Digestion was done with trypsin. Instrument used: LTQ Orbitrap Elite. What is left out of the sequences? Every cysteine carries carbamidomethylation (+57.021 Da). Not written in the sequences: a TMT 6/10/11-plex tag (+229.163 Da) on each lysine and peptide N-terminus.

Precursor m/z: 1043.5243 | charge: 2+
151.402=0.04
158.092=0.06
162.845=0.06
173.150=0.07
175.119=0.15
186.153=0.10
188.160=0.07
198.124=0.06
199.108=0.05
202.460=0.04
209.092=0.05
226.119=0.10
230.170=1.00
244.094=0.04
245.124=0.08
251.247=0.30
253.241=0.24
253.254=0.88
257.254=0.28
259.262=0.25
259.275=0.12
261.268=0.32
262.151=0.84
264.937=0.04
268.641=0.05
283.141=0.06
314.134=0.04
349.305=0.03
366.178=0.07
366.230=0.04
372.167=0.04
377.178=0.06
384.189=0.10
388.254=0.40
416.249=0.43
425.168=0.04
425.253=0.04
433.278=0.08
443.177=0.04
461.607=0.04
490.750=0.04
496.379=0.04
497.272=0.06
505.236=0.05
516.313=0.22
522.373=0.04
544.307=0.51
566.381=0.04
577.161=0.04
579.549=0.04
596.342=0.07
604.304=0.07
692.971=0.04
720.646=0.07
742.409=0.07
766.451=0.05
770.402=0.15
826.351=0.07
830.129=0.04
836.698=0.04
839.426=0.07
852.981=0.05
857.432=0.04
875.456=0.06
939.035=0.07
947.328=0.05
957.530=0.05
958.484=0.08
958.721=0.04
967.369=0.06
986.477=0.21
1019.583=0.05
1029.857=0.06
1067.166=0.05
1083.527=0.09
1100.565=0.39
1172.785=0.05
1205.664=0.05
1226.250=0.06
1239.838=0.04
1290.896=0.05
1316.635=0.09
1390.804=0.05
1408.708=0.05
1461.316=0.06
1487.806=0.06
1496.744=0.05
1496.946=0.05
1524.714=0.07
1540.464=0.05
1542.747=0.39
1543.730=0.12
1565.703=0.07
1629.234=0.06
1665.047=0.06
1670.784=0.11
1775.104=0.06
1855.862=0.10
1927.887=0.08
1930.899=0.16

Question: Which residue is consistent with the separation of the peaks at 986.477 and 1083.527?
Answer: Taking the difference yields 97.050, in agreement with proline (P), residue mass 97.053.

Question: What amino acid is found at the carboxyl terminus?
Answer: Arginine [R].

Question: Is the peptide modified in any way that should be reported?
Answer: No, none to report.

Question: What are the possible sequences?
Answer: WQPESEPQGTIVQDSR
Chance of being right: 99%

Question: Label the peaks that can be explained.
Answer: y1-NH3 158.09 | y1 175.12 | whole tag 230.17 | y2-NH3 245.12 | y2 262.15 | int(PQG) 283.14 | int(PES) 314.13 | y3 377.18 | int(PQGT) 384.19 | a1 388.25 | b1 416.25 | int(PESE) 443.18 | int(PQGTI) 497.27 | y4 505.24 | a2 516.31 | b2 544.31 | int(PQGTIV) 596.34 | y5 604.30 | a4 742.41 | b4 770.40 | b5-H2O 839.43 | b5 857.43 | y8 875.46 | a6 958.48 | b6 986.48 | b7 1083.53 | y10 1100.57 | y12 1316.64 | y14-H2O 1524.71 | y14 1542.75 | y15 1670.78

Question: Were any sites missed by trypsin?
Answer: It has none.